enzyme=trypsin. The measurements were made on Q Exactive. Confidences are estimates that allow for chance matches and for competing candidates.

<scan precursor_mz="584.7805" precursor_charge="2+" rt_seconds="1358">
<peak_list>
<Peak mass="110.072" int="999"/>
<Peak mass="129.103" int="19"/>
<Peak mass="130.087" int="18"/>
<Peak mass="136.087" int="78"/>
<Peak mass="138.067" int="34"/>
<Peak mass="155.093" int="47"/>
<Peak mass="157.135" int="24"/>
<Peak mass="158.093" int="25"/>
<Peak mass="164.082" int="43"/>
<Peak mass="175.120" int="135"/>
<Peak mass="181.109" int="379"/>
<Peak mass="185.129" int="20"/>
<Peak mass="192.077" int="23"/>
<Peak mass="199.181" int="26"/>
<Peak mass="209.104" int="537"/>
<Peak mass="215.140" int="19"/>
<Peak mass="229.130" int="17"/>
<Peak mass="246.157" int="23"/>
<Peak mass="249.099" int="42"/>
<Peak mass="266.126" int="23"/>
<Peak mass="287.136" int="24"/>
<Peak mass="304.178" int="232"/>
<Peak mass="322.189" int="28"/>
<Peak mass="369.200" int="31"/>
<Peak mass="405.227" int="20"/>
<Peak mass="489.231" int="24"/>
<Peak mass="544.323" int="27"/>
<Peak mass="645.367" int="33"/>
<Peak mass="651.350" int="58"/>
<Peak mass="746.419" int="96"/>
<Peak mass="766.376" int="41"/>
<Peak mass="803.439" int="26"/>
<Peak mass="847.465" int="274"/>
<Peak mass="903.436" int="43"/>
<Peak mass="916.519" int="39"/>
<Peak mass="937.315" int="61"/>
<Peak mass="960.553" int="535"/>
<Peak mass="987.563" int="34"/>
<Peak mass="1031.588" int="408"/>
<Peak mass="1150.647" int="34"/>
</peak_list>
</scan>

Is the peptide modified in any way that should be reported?
No reportable modification.

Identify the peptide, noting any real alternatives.
#1 HQHDFEISR (high, 99%)

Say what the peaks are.
m/z 110.072: imm H
m/z 175.120: y1
m/z 651.350: y5
m/z 903.436: y7
m/z 249.099: b2-NH3
m/z 766.376: y6
m/z 158.093: y1-NH3
m/z 266.126: b2
Looks chimeric with: HALTTTNAIAR, 2+, precursor 584.83. Ions: b2 209.104, y2 246.157, b3 322.189, y5 544.323, y6 645.367, y7 746.419, y8 847.465, y9 960.553, y10 1031.588